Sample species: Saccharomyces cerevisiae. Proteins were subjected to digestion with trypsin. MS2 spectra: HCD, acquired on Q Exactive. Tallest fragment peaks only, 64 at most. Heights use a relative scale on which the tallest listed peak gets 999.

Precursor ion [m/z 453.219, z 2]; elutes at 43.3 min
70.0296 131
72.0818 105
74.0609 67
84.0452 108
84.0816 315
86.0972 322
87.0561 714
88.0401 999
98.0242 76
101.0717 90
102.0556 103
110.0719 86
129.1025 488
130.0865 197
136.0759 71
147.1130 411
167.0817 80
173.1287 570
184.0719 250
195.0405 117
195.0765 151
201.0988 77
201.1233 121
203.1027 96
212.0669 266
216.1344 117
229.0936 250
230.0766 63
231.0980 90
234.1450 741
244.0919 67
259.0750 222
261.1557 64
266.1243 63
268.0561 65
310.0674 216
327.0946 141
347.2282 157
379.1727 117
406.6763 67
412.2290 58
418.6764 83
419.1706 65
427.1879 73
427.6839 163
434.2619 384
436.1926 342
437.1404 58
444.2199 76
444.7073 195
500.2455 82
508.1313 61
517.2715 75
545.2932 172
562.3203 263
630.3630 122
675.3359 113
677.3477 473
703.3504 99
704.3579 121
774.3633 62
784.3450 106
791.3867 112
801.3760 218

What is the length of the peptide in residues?
8 residues long.

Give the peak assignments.
147.11: y1 +K; 234.15: y2 +S; 347.23: y3 +L; 434.26: y4 +S; 562.32: y5 +Q; 677.35: y6 +D; 791.39: y7 +N; 229.09: b2 +NN; 129.10: y1-18; 130.09: y1-17; 216.13: y2-18; 545.29: y5-17; 774.36: y7-17; 212.07: b2-17; 327.09: b3-17; 87.06: a1; 201.10: a2; 444.22: prec-18(2+); 444.71: prec-17(2+); 173.13: int(SL-28); 201.12: int(SL); 230.08: int(ND); 244.09: int(DQ); 84.05: immonium Q-17; 84.08: immonium K-17; 86.10: immonium L/I; 88.04: immonium D; 101.07: immonium Q

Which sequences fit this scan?
NNDQSLSK, almost certain, 99%

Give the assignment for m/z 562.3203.
The peak at m/z 562.3203 is assigned to y5, which represents the last 5 residues (QSLSK), charge 1+.

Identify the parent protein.
RNA polymerase-associated protein RTF1 (RTF1, P53064), residues 34 to 41.

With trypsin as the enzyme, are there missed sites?
Zero.

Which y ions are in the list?
y1, y2, y3, y4, y5, y6 and y7.